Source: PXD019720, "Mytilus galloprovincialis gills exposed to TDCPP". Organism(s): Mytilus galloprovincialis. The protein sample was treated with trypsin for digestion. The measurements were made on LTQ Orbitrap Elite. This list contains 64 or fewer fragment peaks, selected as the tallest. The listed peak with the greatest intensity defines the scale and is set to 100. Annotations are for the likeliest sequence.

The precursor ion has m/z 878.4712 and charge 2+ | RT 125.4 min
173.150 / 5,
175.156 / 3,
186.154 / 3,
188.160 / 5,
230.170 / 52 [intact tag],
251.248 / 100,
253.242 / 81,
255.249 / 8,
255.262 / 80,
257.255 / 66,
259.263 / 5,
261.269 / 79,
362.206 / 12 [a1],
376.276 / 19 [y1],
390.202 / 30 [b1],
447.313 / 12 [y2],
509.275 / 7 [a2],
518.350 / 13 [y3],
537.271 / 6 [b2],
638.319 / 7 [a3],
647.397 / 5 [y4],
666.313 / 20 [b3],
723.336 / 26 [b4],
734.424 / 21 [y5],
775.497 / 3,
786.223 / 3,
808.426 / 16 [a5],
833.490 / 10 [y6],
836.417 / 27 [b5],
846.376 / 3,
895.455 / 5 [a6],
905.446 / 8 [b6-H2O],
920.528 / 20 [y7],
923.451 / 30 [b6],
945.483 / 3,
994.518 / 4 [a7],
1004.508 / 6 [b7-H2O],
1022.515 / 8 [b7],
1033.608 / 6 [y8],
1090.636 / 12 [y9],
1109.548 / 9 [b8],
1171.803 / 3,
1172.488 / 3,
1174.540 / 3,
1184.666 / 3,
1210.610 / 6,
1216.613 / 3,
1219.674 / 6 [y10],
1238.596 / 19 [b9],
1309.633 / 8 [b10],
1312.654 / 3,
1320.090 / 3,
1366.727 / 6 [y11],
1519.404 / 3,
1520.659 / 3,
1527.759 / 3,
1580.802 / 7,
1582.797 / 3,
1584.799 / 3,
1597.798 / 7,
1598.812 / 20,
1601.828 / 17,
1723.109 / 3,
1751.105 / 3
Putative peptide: (+229.16)-C(+57.02)FEGLSVSEAAK(+229.16)
ID confidence: secure, 99%
PTMs: a TMT 6/10/11-plex tag on the N-terminus, carbamidomethylation on C1 and a TMT 6/10/11-plex tag on K12; Calculated monoisotopic mass: 1754.9279 Da; Precursor error: -0.0 ppm; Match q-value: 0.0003; Organism: Mytilus galloprovincialis; Stretches of unproven order: none